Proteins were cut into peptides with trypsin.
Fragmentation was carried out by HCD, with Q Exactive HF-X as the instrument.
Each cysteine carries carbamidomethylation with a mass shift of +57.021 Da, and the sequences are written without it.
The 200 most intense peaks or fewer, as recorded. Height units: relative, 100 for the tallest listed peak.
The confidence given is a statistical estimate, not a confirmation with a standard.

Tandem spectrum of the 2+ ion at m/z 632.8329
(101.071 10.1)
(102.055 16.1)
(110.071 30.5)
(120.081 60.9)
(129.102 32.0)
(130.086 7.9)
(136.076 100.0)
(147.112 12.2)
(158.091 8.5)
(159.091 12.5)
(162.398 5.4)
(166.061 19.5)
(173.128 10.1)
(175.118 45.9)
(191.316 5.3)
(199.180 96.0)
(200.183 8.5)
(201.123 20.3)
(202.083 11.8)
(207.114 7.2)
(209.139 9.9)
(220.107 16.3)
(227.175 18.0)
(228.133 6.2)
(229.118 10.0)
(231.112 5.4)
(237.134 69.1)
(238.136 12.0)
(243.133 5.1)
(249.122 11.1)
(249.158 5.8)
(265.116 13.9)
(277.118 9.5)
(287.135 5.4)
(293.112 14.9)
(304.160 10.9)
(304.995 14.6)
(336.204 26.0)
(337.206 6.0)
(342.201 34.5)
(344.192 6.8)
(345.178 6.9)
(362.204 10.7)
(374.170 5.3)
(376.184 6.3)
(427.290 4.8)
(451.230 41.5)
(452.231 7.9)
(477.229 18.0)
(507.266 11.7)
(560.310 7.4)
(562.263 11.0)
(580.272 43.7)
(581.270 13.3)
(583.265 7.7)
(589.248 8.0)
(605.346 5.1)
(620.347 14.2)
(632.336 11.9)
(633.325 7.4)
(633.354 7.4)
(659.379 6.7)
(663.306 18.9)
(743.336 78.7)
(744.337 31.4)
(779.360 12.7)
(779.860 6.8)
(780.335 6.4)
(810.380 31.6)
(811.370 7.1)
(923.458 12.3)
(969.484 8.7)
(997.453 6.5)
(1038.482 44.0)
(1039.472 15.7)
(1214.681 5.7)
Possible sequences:
* LIDIFWDQSK (99%)
Formula: C60H89N13O17; Monoisotopic mass: 1263.6499 Da; Bonds covered: 7 of 9; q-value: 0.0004
Interpreted peaks: 101.071 = immonium Q, 120.081 = immonium F, 129.102 = y1-H2O, 130.086 = y1-NH3, 147.112 = y1, 159.091 = immonium W, 199.180 = a2, 200.183 = a2 isotope, 227.175 = b2, 342.201 = b3, 344.192 = y3-H2O, 345.178 = y3-NH3, 362.204 = y3, 376.184 = int(DIF), 477.229 = y4, 562.263 = int(DIFW), 663.306 = y5, 810.380 = y6, 923.458 = y7, 1038.482 = y8